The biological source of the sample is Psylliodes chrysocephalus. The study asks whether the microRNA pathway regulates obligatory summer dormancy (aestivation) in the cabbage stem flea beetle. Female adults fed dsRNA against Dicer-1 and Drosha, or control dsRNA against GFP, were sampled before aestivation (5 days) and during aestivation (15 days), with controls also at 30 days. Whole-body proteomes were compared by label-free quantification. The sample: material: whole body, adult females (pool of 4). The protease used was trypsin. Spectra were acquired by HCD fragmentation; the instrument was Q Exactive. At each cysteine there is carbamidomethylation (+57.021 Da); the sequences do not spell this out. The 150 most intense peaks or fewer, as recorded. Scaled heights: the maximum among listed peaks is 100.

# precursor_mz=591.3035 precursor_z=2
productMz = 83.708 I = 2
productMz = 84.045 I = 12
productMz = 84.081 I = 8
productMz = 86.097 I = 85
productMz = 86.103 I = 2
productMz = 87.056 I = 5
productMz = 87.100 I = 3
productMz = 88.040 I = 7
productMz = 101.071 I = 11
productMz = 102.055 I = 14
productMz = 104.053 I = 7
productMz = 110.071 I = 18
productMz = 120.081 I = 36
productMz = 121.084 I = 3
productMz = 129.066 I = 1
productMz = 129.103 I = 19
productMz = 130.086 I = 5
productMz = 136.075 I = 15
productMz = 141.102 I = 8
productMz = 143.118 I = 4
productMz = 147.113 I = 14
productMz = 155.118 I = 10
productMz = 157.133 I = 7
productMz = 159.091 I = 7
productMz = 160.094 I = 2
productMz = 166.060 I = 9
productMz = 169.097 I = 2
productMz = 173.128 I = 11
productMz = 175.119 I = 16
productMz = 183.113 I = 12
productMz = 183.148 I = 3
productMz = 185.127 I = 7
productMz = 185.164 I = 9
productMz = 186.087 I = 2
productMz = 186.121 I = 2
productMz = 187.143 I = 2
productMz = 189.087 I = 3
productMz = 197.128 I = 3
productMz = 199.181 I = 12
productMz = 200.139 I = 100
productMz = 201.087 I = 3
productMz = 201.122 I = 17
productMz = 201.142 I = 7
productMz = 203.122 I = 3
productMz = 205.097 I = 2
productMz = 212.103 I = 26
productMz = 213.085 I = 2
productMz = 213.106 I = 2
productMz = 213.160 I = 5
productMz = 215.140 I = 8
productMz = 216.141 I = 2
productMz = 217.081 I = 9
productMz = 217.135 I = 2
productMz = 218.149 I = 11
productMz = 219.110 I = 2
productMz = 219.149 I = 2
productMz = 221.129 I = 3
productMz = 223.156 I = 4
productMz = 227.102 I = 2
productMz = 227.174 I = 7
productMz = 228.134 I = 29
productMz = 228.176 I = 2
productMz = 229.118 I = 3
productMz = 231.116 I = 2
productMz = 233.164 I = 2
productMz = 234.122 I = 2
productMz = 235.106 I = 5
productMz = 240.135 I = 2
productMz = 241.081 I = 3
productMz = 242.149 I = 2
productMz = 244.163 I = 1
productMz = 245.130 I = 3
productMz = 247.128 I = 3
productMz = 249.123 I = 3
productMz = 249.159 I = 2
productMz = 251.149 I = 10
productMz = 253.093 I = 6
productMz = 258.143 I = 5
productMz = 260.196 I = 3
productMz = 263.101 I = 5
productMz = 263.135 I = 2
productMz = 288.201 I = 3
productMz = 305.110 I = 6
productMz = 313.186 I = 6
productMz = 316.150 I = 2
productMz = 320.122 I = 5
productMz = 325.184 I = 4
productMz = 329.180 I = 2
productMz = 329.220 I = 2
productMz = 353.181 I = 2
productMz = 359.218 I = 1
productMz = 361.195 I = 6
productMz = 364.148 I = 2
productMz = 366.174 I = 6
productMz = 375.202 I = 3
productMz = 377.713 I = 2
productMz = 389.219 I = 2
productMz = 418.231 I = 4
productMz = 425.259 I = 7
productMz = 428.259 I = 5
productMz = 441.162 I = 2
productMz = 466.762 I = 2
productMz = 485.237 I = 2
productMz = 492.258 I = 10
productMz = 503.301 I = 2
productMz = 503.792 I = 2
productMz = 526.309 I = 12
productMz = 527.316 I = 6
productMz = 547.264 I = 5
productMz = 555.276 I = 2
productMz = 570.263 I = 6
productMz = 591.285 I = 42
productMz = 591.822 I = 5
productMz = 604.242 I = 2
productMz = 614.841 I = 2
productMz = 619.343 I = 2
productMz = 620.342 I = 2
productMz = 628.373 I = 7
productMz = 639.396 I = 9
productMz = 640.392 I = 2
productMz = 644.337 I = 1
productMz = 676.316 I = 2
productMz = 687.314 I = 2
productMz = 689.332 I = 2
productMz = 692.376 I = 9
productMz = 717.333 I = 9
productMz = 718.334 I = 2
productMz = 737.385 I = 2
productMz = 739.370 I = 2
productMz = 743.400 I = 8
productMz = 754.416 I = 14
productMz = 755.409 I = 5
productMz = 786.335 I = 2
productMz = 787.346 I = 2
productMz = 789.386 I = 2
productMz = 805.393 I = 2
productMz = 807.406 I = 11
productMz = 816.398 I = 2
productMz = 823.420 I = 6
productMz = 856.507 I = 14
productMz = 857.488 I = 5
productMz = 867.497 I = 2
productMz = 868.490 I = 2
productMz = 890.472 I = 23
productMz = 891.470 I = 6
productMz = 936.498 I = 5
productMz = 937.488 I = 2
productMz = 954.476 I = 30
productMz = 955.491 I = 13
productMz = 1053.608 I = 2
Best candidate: NIFDTVGIM(+15.99)R
Reliability: 90%
Alternative assignments: none found
Formula: C51H84N14O16S
Explained intensity: 38%
Cleavages seen: 5 of 9
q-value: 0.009
Labelled peaks: 175.12 y1+ | 492.26 y4+ | 692.38 y6+ | 807.41 y7+ | 954.48 y8+ | 228.13 b2+ | 375.20 b3+ | 428.26 y4-CH4SO+ | 743.40 y7-CH4SO+ | 789.39 y7-H2O+ | 890.47 y8-CH4SO+ | 87.06 a1+ | 200.14 a2+ | 240.14 int. TVG-H2O | 258.14 int. TVG | 316.15 int. DTV | 364.15 int. FDT | 86.10 immonium L/I | 88.04 immonium D | 104.05 immonium M | 120.08 immonium F | 87.10 immonium L/I M+1 | 121.08 immonium F M+1 | 201.14 a2+ M+1 | 891.47 y8-CH4SO+ M+1